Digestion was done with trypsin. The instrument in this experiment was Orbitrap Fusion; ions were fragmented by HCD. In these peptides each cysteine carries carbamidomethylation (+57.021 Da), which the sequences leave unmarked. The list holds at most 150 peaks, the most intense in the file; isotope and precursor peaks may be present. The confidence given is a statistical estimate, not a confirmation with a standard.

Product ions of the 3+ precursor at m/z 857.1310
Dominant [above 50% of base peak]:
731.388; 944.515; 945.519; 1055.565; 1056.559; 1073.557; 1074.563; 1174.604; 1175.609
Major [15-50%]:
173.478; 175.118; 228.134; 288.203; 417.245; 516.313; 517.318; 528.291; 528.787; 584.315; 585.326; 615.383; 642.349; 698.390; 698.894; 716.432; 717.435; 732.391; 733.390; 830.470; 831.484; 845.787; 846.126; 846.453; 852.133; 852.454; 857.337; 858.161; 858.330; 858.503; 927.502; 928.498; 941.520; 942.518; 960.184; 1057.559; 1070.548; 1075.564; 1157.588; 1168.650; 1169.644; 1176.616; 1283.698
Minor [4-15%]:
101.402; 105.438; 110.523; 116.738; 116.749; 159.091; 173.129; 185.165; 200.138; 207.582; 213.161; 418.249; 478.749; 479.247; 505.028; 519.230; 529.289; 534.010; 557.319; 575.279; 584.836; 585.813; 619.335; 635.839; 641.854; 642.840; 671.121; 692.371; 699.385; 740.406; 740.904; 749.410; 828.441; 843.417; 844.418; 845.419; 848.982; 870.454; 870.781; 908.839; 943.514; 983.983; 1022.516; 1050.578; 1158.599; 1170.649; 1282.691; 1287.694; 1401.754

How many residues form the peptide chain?
Number of residues: 22.

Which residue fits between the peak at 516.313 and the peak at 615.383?
The spacing comes out at 99.070. That corresponds to valine (V), residue mass 99.068.

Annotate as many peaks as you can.
175.118 = y(1) +R | 288.203 = y(2) +I | 417.245 = y(3) +E | 516.313 = y(4) +V | 615.383 = y(5) +V | 716.432 = y(6) +T | 830.470 = y(7) +N | 944.515 = y(8) +N | 1073.557 = y(9) +E | 1174.604 = y(10) +T | 1287.694 = y(11) +L | 213.161 = b(2) +LV | 584.315 = b(5) +YAH | 731.388 = b(6) +F | 828.441 = b(7) +P | 941.520 = b(8) +I | 1055.565 = b(9) +N | 528.291 = b(9)++ | 1168.650 = b(10) +I | 584.836 = b(10)++ | 1282.691 = b(11) +N | 641.854 = b(11)++ | 698.390 = b(12)++ +L | 870.454 = b(15)++ +TEN | 927.502 = y(8)-NH3 | 1157.588 = y(10)-NH3 | 635.839 = y(11)-NH3++ | 692.371 = y(12)-H2O++ | 749.410 = y(13)-NH3++ | 740.406 = b(13)-NH3++ | 185.165 = a(2) | 200.138 = internal IN-CO | 228.134 = internal IN | 519.230 = internal YAHF | 418.249 = y(3) M+1 | 517.318 = y(4) M+1 | 528.787 = b(9)++ M+1 | 529.289 = b(9)++ M+2 | 698.894 = b(12)++ M+1 | 717.435 = y(6) M+1 | 732.391 = b(6) M+1 | 733.390 = b(6) M+2 | 740.904 = b(13)-NH3++ M+1 | 928.498 = y(8)-NH3 M+1 | 942.518 = b(8) M+1 | 943.514 = b(8) M+2 | 945.519 = y(8) M+1 | 1074.563 = y(9) M+1 | 1075.564 = y(9) M+2 | 1158.599 = y(10)-NH3 M+1 | 1169.644 = b(10) M+1 | 1170.649 = b(10) M+2 | 1175.609 = y(10) M+1 | 1176.616 = y(10) M+2

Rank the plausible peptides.
1. LVYAHFPININLTENNTVVEIR: high

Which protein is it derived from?
60S ribosomal protein L9 (rpl9b, B6JWH2), residues 92 to 113; number of other genes with the same peptide: 1.

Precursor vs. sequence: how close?
The theoretical m/z is 857.1306, which gives an error of +0.4 ppm.

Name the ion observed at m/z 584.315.
m/z 584.315 is identified as b(5), representing the first 5 residues (LVYAH), charge 1+.